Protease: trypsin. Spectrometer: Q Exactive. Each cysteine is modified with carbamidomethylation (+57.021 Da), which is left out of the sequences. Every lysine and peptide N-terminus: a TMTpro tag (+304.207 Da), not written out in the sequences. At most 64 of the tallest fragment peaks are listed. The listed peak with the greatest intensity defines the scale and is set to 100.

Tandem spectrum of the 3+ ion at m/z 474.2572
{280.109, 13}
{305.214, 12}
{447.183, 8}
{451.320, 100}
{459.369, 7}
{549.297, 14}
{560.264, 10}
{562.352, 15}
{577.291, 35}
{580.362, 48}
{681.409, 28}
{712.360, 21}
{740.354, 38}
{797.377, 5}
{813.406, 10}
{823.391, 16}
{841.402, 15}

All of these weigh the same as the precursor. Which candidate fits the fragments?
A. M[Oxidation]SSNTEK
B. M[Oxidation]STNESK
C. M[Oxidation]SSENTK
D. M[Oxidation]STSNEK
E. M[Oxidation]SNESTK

A, namely M[Oxidation]SSNTEK.

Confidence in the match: 95%
Interpreted peaks: whole tag (305.214) | y1 (451.320) | y2-18 (562.352) | y2 (580.362) | y3 (681.409) | a4 (712.360) | b4 (740.354) | a5 (813.406) | b5-18 (823.391) | b5 (841.402)